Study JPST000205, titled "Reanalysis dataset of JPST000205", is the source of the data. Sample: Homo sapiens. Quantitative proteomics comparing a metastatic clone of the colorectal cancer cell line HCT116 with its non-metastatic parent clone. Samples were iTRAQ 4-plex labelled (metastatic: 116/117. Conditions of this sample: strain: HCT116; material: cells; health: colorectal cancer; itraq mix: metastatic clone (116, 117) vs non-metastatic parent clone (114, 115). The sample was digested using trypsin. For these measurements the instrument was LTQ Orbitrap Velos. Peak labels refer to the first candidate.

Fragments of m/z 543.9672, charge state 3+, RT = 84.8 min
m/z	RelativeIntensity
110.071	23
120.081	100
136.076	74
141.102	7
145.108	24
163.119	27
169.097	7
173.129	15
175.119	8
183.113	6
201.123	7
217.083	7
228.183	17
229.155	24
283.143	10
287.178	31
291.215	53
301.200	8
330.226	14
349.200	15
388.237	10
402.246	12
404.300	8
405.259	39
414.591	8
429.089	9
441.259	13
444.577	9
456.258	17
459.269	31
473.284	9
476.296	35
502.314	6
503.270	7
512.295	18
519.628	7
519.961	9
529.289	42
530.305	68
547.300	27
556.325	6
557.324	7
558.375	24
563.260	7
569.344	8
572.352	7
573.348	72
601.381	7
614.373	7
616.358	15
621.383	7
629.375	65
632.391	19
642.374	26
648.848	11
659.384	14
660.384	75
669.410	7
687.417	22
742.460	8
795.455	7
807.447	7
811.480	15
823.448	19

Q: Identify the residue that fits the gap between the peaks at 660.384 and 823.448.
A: Between the peaks lies a gap of 163.064, matching tyrosine (Y), for which the residue mass is 163.063.

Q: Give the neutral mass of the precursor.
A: Result 1628.880 Da; calc: (m/z − 1.00728) × 3.

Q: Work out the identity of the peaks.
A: 291.215 (y(1)), 405.259 (y(2)), 476.296 (y(3)), 573.348 (y(4)), 287.178 (y(4)^2), 807.447 (y(6)), 349.200 (b(2)), 547.300 (b(4)), 660.384 (b(5)), 823.448 (b(6)), 459.269 (y(3)-17), 556.325 (y(4)-17), 529.289 (b(4)-18), 642.374 (b(5)-18), 632.391 (a(5)), 795.455 (a(6)), 141.102 (PA-28 internal), 169.097 (PA internal), 283.143 (PAN internal), 120.081 (imm. F), 136.076 (imm. Y), 145.108 (tag ion)

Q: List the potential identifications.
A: [+144.1021]-GFPTIYFSPANK[+144.1021]
Certainty: firm, 98%

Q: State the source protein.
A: Protein disulfide-isomerase A3 (PDIA3, P30101), residues 449 to 460.

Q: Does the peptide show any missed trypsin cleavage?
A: No missed sites.